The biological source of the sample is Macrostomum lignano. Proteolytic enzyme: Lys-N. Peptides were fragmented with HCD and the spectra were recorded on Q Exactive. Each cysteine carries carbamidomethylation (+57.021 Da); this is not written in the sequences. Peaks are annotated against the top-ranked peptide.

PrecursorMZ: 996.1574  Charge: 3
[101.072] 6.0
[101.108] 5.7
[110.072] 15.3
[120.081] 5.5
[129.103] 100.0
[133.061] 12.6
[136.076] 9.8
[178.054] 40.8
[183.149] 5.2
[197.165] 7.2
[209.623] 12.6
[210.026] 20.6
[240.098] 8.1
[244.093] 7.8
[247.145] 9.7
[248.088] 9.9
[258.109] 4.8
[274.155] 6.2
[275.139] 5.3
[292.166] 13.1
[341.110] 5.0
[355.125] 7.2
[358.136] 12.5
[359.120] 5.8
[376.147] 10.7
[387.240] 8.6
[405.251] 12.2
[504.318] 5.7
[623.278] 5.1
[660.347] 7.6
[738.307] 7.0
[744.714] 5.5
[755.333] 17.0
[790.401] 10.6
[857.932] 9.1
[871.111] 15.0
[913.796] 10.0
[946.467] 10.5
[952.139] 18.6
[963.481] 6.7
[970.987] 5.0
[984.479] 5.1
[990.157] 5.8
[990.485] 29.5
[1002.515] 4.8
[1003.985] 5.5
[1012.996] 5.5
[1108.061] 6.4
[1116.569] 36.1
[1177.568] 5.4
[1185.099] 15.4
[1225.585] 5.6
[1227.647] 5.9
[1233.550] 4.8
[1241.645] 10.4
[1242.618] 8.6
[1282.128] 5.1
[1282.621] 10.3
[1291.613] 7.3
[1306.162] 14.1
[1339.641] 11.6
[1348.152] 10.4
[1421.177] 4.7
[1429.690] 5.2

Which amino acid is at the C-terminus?
N, that is, asparagine.

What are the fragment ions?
{"imm. Q": 101.072, "a1": 101.108, "imm. H": 110.072, "y1": 133.061, "imm. Y": 136.076, "internal QE-H2O": 240.098, "internal QD": 244.093, "y2": 248.088, "internal QE": 258.109, "b2-H2O": 274.155, "b2-NH3": 275.139, "b2": 292.166, "y3-H2O": 358.136, "y3-NH3": 359.120, "y3": 376.147, "b3-H2O": 387.240, "b3": 405.251, "b4": 504.318, "y6-NH3": 738.307, "y6": 755.333, "b8": 963.481, "p-H2O+++": 990.157, "p-NH3+++": 990.485, "b16++": 1002.515, "y16-NH3++": 1003.985, "b18-NH3++": 1108.061, "b18++": 1116.569, "b19++": 1185.099, "b20++": 1241.645, "y21++": 1291.613, "b21++": 1306.162, "y22-NH3++": 1339.641, "y22++": 1348.152, "y23-NH3++": 1421.177, "y23++": 1429.690}

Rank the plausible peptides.
KYIVESQDTLRRQQEEIDHLEQDN
Conf.: 0.99

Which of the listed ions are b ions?
b2, b3, b4, b8, b16, b18, b19, b20 and b21.

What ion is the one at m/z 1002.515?
Identity of m/z 1002.515: b16++ - the first 16 residues (KYIVESQDTLRRQQEE), charge 2+.